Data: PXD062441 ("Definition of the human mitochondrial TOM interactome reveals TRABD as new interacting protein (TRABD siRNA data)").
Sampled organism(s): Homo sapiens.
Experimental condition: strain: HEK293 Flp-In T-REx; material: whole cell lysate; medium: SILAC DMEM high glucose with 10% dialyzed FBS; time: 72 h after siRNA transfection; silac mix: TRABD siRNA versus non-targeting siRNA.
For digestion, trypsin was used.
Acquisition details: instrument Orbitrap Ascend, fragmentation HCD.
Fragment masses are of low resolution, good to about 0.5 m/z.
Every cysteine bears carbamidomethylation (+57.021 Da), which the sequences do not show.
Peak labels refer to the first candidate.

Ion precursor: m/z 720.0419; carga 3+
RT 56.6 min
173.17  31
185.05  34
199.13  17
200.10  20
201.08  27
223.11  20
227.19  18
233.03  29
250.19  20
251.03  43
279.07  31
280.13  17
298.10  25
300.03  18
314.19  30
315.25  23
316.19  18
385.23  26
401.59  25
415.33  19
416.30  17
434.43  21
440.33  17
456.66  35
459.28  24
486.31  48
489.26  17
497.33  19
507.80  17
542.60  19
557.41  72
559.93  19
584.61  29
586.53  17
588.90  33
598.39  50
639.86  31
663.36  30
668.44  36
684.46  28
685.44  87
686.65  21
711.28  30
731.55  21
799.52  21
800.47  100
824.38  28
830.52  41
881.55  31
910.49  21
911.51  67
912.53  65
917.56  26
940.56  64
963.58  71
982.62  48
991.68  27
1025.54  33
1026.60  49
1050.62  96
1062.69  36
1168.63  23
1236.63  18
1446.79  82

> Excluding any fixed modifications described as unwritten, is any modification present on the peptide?
Yes, specifically a heavy SILAC label on K6 and a heavy SILAC label on R19.

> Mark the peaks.
185.05 [y1 +R[+10.0083]], 385.23 [y3 +SL], 486.31 [y4 +T], 557.41 [y5 +A], 685.44 [y6 +Q], 800.47 [y7 +D], 963.58 [y8 +Y], 1050.62 [y9 +S], 1236.63 [y11 +SV], 1446.79 [y13 +PL], 940.56 [y17(2+)], 279.07 [b2 +YD], 598.39 [b11(2+)], 668.44 [y6-NH3], 251.03 [a2], 684.46 [a6]

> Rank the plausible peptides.
YDPSLK[+8.0142]PLSVSYDQATSLR[+10.0083] (99%)

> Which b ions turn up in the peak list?
b2 and b11.

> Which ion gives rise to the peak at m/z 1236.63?
m/z 1236.63, ion y11, the last 11 residues (SVSYDQATSLR), charge 1+.